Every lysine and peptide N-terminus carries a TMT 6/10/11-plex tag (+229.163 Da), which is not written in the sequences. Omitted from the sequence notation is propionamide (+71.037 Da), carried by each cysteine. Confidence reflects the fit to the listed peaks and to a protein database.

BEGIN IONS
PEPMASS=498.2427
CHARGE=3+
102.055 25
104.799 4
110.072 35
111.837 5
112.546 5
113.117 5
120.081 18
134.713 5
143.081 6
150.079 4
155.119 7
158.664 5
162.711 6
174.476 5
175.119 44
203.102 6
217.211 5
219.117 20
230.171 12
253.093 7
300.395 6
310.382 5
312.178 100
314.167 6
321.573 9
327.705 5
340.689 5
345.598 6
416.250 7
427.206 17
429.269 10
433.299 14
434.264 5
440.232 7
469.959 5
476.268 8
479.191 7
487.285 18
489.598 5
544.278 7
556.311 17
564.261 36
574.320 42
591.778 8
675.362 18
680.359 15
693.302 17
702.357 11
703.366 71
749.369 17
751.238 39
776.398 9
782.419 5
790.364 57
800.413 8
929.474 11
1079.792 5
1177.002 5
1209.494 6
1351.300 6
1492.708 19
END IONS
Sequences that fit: {"WASEPEHDHR": 0.99}
Mods: only the fixed ones
Species: Mus musculus
Neutral mass: 1491.706 Da
Order taken from the database: none
Annotated peaks: 312.178 [y2], 703.366 [b4], 790.364 [y6], 175.119 [y1], 574.320 [b3], 564.261 [y4], 110.072 [imm. H], 102.055 [imm. E], 1492.708 [precursor], 487.285 [b2], 556.311 [b3-H2O], 693.302 [y5], 427.206 [y3], 230.171 [whole tag], 929.474 [b6], 800.413 [b5], 416.250 [b1], 253.093 [int(HD)], 479.191 [int(PEHD)]

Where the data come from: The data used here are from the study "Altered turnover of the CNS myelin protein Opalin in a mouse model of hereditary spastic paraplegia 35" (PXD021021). The sample was obtained from Mus musculus. Experimental condition: material: brain myelin; mixed conditions: wild type and FA2H knockout at 6, 13 and 17 months. Proteolysis was carried out with trypsin. MS/MS acquired on LTQ Orbitrap Velos. Where isotope peaks gave a fragment's charge, it was converted to its singly charged m/z.